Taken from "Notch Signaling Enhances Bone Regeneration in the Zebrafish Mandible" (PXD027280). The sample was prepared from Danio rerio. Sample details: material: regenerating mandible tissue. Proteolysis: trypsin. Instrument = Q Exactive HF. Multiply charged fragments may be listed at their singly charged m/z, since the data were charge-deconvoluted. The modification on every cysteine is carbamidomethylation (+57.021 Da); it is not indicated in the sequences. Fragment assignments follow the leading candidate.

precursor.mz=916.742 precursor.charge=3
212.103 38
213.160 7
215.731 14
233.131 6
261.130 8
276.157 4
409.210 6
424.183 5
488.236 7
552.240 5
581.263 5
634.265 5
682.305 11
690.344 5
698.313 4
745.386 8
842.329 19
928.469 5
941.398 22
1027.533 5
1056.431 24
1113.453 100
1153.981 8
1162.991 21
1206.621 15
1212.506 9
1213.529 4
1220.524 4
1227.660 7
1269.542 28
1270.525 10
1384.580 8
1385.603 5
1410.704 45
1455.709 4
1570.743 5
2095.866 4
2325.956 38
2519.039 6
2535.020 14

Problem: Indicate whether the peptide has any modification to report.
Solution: No.

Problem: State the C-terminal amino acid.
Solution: Lysine (K).

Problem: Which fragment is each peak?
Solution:
- 409.210: y3
- 581.263: y5
- 682.305: y6
- 842.329: y7
- 941.398: y8
- 1056.431: y9
- 1113.453: y10
- 1212.506: y11
- 1269.542: y12
- 1384.580: y13
- 1162.991: y21++
- 213.160: b2
- 2095.866: y19-NH3
- 1153.981: y21-H2O++
- 2519.039: y23-NH3
- 212.103: int(PN)
- 424.183: int(PNPD)
- 552.240: int(PNPDQ)

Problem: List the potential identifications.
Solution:
1. LVPNPDQKDENNDGVGDVCTGDFDK	0.99

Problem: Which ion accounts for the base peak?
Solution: m/z 1113.453, ion y10, the last 10 residues (GDVCTGDFDK), charge 1+.

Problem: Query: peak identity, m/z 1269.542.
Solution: m/z 1269.542: y12, the last 12 residues (GVGDVCTGDFDK), charge 1+.

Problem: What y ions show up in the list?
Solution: y3, y5, y6, y7, y8, y9, y10, y11, y12, y13 and y21.

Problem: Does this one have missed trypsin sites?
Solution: missed=1; after K8.